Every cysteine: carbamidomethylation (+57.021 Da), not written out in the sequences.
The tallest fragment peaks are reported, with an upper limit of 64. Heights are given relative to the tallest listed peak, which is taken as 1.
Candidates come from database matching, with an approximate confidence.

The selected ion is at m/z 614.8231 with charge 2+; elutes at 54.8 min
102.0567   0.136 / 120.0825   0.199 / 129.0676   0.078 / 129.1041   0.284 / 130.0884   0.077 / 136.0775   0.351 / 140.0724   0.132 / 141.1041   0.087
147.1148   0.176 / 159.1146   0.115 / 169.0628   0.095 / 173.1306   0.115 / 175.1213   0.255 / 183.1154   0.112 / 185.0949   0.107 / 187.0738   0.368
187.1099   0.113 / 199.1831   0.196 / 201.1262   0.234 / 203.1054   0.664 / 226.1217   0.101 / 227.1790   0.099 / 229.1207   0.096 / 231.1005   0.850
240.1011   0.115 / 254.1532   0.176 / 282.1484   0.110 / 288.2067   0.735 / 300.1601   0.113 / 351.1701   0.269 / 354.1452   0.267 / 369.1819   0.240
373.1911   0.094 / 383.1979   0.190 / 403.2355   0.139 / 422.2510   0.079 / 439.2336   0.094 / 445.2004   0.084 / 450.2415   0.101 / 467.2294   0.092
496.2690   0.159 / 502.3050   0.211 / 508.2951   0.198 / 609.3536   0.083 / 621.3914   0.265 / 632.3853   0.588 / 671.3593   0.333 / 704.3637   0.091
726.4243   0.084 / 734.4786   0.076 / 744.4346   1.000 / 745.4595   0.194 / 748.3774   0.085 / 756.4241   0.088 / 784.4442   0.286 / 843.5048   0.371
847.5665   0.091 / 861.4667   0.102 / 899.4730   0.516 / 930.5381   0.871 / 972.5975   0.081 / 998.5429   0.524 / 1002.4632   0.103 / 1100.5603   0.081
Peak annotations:
175.1213 → y1
508.2951 → y4
671.3593 → y5
784.4442 → y6
899.4730 → y7
450.2415 → y7^2
998.5429 → y8
231.1005 → b2
445.2004 → b4
203.1054 → a2
102.0567 → Imm-E
120.0825 → Imm-F
136.0775 → Imm-Y
Peptide matches:
1) TEVDLYSFVR - confident, 99%
Modified residues: none | Elemental formula: C56H85N13O18 | Precursor mass error: +14.7 ppm | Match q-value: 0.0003 | Precursor neutral mass: 1227.632 Da | Order not fixed by the main ion series: T1-E2, S7-V9
Probable second peptide in the scan: EGISVEIVDLR, charge 2, m/z 615.35; its peaks: b2 187.0738, y2 288.2067, b3 300.1601, y3 403.2355, y4 502.3050, y6 744.4346, y7 843.5048, y8 930.5381

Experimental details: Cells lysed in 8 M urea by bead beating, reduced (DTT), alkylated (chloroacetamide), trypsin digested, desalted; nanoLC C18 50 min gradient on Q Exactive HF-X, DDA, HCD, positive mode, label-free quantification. The sample: material: bacterial cells; medium: meat simulation medium; time: exponential growth phase. The protein sample was treated with trypsin for digestion. The mass spectrometer used was Q Exactive HF-X, with HCD as the fragmentation method.